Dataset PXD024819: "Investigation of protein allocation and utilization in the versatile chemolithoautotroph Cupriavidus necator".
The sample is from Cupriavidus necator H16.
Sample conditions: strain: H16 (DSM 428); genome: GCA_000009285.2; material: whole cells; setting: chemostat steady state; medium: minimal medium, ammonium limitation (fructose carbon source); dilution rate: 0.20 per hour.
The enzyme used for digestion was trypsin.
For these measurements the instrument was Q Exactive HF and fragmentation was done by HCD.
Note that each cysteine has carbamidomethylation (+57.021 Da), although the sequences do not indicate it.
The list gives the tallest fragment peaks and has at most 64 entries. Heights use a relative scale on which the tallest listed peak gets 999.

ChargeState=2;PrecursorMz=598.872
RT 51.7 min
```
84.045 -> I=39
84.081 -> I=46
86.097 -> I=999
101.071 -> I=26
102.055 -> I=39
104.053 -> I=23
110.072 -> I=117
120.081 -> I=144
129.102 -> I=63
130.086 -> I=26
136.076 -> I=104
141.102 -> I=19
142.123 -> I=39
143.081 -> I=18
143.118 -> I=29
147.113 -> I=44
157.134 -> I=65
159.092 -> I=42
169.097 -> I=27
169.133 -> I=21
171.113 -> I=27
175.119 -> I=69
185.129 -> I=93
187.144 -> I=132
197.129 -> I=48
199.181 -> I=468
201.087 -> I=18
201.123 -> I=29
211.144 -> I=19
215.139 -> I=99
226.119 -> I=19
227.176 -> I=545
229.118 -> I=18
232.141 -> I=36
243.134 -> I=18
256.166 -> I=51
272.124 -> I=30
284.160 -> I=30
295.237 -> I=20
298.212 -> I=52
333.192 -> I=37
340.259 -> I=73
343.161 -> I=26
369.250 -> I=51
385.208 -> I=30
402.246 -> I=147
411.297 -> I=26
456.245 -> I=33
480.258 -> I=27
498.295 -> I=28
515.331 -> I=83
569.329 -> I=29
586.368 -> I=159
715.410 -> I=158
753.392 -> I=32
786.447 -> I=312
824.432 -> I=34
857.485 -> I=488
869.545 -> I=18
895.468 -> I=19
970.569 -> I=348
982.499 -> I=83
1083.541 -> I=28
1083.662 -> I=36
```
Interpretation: ILIAAEAIGLGR 0.99
Bond coverage: 10 of 11; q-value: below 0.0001; Source protein: Acyl-CoA dehydrogenase (H16_A2596, Q0K8J3); Order not fixed by the main ion series: G9-L10
Labelled peaks: {"84.045": "imm. E-H2O", "86.097": "imm. L/I", "102.055": "imm. E", "143.081": "AA internal", "143.118": "IG-CO internal", "157.134": "IA-CO internal", "171.113": "IG internal", "175.119": "y1", "185.129": "IA internal", "199.181": "a2", "201.087": "AE internal", "227.176": "b2", "232.141": "y2", "256.166": "IAA internal", "272.124": "AAE internal", "298.212": "LIA internal", "340.259": "b3", "343.161": "AAEA internal", "369.250": "LIAA internal", "385.208": "IAAE internal", "402.246": "y4", "411.297": "b4", "515.331": "y5", "586.368": "y6", "715.410": "y7", "786.447": "y8", "857.485": "y9", "970.569": "y10", "1083.662": "y11"}